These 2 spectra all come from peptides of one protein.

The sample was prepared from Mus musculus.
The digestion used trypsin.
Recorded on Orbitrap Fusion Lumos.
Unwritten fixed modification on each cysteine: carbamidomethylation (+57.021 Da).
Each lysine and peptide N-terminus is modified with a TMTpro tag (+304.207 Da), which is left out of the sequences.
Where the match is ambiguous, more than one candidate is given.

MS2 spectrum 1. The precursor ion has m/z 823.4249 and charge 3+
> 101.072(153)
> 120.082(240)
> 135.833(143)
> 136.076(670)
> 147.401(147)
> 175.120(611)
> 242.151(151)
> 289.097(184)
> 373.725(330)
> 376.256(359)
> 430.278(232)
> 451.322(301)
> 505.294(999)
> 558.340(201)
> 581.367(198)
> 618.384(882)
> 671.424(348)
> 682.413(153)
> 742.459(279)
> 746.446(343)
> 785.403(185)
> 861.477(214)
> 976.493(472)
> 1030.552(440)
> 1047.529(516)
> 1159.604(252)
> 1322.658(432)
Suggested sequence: AELQDDAVYECQAIQAAIR [99%]
Peak assignments: {"Q immonium": 101.072, "Y immonium": 136.076, "y1": 175.120, "int. LQ": 242.151, "int. CQ": 289.097, "b1": 376.256, "y4": 430.278, "b2": 505.294, "y5": 558.340, "b3": 618.384, "y6": 671.424, "y7": 742.459, "b4": 746.446, "b5": 861.477, "b6": 976.493, "y9": 1030.552, "b7": 1047.529, "y10": 1159.604, "y11": 1322.658}

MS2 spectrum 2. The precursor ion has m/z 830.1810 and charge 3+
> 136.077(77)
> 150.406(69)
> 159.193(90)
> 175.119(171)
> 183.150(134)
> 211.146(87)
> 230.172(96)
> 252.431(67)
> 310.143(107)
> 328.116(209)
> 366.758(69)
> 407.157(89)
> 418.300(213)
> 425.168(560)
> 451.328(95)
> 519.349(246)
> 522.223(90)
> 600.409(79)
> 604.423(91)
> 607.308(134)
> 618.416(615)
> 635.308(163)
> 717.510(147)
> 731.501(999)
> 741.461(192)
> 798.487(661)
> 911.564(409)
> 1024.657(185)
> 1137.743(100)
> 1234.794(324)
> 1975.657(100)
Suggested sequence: LTVLVPPDDPIILGGPVISLR [99%]
Peak assignments: {"y1": 175.119, "int. PI-CO": 183.150, "int. PI": 211.146, "int. PPD": 310.143, "int. PDD": 328.116, "b1": 418.300, "int. PPDD": 425.168, "b2": 519.349, "int. PPDDP": 522.223, "b3-H2O": 600.409, "b3": 618.416, "int. PPDDPI": 635.308, "b4": 731.501, "y7": 741.461, "y8": 798.487, "y9": 911.564, "y11": 1137.743, "y12": 1234.794}

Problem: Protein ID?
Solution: Kin of IRRE-like protein 3 (Kirrel3, Q8BR86).

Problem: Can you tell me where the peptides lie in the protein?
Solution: AELQDDAVYECQAIQAAIR (117-135), LTVLVPPDDPIILGGPVISLR (141-161).

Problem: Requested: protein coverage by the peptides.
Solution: They account for 40 of the protein's 778 residues (5%).